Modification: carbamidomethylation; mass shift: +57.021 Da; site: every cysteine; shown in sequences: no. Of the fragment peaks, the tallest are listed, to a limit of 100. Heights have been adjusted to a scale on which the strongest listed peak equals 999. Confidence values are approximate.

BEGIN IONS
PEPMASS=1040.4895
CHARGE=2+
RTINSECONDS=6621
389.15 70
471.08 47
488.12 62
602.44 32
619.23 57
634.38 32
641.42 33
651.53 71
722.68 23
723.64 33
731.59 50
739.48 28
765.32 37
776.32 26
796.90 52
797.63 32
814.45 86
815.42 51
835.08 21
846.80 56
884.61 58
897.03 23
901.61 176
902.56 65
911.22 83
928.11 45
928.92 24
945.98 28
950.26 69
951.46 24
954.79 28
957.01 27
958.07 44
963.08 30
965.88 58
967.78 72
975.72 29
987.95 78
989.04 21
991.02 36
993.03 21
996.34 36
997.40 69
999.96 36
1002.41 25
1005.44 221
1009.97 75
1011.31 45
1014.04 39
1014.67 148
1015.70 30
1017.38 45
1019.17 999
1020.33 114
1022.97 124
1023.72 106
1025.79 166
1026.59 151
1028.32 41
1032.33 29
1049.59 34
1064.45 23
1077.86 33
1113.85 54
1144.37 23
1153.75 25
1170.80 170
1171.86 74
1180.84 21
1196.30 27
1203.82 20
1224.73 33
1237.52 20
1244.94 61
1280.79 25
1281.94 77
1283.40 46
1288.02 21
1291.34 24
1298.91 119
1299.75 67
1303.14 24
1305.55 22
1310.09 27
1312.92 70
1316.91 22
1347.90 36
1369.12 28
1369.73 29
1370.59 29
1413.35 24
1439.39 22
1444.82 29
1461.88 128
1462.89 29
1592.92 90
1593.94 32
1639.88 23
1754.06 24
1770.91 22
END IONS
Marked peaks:
651.53 → y5
814.45 → y6 +Y
901.61 → y7 +S
1014.67 → y8 +L
1170.80 → y10 +GV
1298.91 → y11 +Q
1461.88 → y12 +Y
1592.92 → y13 +M
911.22 → y15++ +EV
1770.91 → b15
884.61 → y7-NH3
1153.75 → y10-NH3
1280.79 → y11-H2O
1444.82 → y12-NH3
1049.59 → b9-NH3
1639.88 → b14-NH3
815.42 → y6 isotope
902.56 → y7 isotope
1015.70 → y8 isotope
1171.86 → y10 isotope
1299.75 → y11 isotope
1462.89 → y12 isotope
1593.94 → y13 isotope
ID: [Carbamyl]-SEEVMYQGVLSYARNYK (confidence 0.80)

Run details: This one is from Bacillus subtilis subsp. subtilis str. 168. The sample: strain: 168 trp+; material: cells; extract: Lys-C digest; method: LTQ Orbitrap Elite, CID. Fragmentation type: CID. Fragments were measured at unit resolution, so match them within 0.5 m/z.